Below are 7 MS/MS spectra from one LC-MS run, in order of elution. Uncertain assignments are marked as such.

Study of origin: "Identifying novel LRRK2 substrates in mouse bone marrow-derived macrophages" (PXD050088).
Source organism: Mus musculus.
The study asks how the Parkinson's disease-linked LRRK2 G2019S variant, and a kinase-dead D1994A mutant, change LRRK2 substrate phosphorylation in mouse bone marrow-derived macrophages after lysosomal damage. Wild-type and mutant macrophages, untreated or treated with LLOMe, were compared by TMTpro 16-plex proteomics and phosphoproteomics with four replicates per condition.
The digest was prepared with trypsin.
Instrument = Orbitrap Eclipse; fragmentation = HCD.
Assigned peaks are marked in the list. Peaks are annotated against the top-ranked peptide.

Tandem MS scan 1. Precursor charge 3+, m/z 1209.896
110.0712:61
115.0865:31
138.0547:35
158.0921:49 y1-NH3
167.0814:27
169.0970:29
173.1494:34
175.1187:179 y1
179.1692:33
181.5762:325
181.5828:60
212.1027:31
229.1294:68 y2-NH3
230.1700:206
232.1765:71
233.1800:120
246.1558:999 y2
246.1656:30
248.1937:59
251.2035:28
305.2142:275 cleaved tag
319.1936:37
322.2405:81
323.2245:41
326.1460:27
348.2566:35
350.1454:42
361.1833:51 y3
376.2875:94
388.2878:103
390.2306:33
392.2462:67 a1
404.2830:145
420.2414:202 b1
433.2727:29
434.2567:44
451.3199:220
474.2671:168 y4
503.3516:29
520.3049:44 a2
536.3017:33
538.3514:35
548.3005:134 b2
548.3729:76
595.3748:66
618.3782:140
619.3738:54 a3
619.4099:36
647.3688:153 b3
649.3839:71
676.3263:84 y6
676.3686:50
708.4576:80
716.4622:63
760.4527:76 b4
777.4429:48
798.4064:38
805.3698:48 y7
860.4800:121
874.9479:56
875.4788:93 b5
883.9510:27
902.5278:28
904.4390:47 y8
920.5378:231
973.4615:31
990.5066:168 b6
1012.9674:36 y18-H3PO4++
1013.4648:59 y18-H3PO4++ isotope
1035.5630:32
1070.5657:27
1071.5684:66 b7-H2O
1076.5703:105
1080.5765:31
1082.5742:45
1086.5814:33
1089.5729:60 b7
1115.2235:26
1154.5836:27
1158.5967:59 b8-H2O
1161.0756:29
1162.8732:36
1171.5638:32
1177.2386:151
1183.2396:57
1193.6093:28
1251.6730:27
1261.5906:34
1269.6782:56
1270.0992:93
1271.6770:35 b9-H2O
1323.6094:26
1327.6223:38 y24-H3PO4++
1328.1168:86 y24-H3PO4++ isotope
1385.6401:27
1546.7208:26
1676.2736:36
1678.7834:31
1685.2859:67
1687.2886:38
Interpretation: [+304.2071]-DQVLDDVSIQSPGPNC[+57.0215]QRQNS[+79.9663]VESDLDAR picked at isotope +1
Confidence: 0.75
Next best: [+304.2071]-DQVLDDVS[+79.9663]IQSPGPNC[+57.0215]QRQNSVESDLDAR picked at isotope +1 - 0.10; [+304.2071]-DQVLDDVSIQS[+79.9663]PGPNC[+57.0215]QRQNSVESDLDAR picked at isotope +1 - 0.10
Organism: Mus musculus

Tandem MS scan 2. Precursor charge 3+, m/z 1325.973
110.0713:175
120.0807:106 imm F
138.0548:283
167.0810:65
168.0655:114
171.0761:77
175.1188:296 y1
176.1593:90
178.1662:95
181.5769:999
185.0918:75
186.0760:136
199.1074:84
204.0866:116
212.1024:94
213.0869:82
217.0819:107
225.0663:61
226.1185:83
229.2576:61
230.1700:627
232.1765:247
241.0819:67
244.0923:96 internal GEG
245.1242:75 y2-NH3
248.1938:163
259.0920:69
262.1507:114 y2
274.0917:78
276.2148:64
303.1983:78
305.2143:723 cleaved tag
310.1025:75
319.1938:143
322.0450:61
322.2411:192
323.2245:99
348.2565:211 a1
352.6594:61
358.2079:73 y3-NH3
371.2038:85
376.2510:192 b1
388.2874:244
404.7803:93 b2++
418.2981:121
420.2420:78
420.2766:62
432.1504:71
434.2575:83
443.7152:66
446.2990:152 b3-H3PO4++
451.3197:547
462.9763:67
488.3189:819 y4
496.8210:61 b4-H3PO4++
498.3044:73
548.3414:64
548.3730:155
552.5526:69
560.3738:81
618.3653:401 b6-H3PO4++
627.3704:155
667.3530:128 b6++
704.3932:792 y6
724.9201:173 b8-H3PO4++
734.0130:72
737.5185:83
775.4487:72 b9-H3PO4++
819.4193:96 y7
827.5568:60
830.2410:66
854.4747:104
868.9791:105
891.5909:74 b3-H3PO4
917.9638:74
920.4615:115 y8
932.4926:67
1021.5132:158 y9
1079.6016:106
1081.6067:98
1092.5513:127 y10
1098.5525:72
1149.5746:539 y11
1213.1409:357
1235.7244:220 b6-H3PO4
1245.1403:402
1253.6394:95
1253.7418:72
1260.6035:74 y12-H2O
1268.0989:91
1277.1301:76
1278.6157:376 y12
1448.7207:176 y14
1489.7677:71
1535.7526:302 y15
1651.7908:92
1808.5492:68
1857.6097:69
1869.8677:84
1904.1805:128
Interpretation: [+304.2071]-AK[+304.2071]T[+79.9663]TQDVNTGEGSEFADSGIEGATTDTDLLSR picked at isotope +1
Confidence: 0.95
Modifications: a TMTpro tag on the N-terminus, a TMTpro tag on K2 and phosphorylation on T3; Matched intensity: 42%; Bond coverage: 15 of 31; Organism: Mus musculus

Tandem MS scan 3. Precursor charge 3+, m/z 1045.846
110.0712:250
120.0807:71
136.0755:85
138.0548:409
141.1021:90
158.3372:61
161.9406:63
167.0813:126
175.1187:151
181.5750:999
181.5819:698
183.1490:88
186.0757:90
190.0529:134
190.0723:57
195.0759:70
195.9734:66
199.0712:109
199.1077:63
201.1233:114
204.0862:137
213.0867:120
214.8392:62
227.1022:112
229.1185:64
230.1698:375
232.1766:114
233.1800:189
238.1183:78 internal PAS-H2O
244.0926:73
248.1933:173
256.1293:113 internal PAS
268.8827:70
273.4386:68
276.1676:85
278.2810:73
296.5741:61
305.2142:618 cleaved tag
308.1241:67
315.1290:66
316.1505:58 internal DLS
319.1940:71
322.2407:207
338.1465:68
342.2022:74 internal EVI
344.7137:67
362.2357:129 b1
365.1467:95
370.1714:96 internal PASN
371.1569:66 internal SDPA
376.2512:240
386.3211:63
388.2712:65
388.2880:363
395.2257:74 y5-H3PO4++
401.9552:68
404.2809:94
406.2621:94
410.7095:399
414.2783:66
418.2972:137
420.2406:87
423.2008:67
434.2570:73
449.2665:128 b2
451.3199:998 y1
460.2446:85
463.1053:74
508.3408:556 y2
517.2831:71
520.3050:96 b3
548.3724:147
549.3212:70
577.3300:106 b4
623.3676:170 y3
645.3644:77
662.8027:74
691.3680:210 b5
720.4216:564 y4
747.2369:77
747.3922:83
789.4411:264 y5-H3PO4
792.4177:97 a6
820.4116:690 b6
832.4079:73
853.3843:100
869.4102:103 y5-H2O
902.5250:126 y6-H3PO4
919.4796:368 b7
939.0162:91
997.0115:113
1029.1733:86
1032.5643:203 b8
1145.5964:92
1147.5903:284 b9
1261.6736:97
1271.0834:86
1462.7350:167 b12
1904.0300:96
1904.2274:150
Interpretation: [+304.2071]-GSAGNEVIDLSDPASNSTNLS[+79.9663]PDGK[+304.2071] picked at isotope +2
Confidence: 0.99
Modifications: a TMTpro tag on the N-terminus, phosphorylation on S21 and a TMTpro tag on K25; Matched intensity: 40%; Bond coverage: 14 of 24; Organism: Mus musculus

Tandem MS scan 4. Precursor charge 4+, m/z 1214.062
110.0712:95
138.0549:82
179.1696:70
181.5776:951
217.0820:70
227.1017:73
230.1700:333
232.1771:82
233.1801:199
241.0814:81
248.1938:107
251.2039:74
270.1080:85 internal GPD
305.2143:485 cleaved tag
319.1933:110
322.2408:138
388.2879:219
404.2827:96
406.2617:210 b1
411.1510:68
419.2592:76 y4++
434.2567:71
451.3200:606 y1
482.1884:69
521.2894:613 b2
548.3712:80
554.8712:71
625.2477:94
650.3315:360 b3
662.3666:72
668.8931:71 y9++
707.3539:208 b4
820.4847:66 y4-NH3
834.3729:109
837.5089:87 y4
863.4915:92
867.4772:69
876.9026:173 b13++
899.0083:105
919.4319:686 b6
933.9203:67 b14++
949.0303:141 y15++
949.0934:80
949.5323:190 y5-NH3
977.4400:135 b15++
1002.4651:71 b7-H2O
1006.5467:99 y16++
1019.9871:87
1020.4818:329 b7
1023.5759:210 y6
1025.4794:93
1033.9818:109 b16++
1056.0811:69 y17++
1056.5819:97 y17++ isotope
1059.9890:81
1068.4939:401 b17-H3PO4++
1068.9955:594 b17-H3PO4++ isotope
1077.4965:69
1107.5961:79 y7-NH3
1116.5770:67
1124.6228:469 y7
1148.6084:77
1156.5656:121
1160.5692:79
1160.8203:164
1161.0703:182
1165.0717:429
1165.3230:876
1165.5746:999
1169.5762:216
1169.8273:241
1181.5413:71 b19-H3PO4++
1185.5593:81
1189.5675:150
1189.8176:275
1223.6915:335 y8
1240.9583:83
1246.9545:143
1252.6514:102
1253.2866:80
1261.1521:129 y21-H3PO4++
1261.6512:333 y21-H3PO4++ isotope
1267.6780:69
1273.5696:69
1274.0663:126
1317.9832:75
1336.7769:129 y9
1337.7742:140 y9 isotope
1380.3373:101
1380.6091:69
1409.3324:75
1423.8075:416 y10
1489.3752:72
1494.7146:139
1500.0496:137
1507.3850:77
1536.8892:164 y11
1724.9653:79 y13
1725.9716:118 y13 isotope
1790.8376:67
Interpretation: [+304.2071]-TDEGPDTPSYNRDNSIS[+79.9663]PES[+79.9663]DVDTASTISLVTGETERK[+304.2071] picked at isotope +1
Confidence: 0.90
Modifications: a TMTpro tag on the N-terminus, phosphorylation on S17, phosphorylation on S20 and a TMTpro tag on K38; Matched intensity: 48%; Bond coverage: 22 of 37; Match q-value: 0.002; Organism: Mus musculus

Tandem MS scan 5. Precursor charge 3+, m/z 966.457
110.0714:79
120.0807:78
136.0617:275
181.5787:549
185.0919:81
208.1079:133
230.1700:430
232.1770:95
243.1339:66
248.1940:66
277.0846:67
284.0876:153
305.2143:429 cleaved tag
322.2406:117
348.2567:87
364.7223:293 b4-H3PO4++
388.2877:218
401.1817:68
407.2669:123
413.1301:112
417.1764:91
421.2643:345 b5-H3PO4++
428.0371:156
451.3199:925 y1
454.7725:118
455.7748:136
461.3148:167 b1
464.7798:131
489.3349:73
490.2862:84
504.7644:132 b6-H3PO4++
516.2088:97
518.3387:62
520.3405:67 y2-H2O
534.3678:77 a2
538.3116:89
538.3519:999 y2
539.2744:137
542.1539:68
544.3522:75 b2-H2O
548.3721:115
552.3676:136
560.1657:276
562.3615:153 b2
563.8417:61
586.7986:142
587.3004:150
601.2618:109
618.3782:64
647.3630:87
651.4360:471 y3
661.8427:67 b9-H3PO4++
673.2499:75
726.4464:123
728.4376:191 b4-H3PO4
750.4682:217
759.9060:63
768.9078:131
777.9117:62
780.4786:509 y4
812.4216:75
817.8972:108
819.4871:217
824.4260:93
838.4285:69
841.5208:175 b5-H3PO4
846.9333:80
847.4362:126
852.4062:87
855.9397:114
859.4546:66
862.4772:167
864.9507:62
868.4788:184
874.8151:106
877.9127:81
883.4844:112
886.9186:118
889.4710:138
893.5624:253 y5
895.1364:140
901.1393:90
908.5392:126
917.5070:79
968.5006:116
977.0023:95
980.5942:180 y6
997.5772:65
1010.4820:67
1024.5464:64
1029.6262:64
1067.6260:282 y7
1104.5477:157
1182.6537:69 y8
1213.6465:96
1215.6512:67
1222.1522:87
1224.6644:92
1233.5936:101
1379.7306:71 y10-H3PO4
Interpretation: [+304.2071]-RTPS[+79.9663]LS[+79.9663]SLNS[+79.9663]QDSSIEISK[+304.2071]
Confidence: 0.60
Next best: [+304.2071]-RTPS[+79.9663]LSS[+79.9663]LNS[+79.9663]QDSSIEISK[+304.2071] - 0.30

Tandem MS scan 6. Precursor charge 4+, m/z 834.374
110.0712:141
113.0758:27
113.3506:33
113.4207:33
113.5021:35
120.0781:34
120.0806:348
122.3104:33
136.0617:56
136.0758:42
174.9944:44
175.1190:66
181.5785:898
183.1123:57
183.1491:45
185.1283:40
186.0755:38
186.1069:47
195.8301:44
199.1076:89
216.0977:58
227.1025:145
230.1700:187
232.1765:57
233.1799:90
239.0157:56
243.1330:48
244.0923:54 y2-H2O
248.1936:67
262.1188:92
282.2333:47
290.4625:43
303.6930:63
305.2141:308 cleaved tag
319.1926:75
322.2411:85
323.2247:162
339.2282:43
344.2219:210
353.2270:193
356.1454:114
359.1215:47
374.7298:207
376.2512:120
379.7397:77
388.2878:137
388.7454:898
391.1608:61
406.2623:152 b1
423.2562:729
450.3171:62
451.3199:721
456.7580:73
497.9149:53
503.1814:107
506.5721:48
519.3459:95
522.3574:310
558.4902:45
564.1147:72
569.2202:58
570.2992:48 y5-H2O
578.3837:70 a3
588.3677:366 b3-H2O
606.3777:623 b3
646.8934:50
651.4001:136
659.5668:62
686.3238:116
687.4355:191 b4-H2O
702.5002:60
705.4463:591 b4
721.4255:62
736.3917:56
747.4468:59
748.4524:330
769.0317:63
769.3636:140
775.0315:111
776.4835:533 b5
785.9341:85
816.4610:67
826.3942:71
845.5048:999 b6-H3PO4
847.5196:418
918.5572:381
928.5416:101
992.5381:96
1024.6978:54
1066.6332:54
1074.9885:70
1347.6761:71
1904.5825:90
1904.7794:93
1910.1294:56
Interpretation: [+304.2071]-TSLVAS[+79.9663]QDC[+57.0215]TPLGSNMSDQEQLLNVEN
Confidence: 0.40
Next best: [+304.2071]-TSLVASQDC[+57.0215]T[+79.9663]PLGSNMSDQEQLLNVEN - 0.10

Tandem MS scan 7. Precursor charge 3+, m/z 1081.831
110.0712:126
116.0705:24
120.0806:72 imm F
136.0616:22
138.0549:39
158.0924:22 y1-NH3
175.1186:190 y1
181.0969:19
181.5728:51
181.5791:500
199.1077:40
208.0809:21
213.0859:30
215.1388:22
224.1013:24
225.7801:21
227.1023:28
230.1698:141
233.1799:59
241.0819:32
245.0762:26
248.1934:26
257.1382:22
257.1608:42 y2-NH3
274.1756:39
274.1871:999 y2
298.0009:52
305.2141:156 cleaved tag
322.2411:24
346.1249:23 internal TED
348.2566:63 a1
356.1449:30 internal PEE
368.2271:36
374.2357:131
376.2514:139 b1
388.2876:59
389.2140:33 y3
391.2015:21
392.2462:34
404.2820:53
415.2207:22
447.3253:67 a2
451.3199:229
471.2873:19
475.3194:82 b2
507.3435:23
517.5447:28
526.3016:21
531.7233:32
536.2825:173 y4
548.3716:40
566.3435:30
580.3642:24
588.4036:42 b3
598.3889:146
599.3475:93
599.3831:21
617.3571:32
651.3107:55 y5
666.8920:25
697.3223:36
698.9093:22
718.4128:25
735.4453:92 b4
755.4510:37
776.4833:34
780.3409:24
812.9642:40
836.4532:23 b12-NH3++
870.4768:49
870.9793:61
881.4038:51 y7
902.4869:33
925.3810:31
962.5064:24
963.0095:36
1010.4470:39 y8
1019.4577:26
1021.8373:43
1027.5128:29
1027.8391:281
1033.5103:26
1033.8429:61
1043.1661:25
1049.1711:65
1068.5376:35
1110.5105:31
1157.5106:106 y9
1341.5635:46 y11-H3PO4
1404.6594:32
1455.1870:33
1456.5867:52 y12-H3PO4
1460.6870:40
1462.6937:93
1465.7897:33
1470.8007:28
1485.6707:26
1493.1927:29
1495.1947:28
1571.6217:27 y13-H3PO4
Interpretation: [+304.2071]-AVLM[+15.9949]IRTPEELDDS[+79.9663]DFETEDFDVR picked at isotope +1
Confidence: 0.99
Modifications: a TMTpro tag on the N-terminus, oxidation on M4 and phosphorylation on S14; Matched intensity: 40%; Bond coverage: 12 of 23; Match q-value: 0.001; Organism: Mus musculus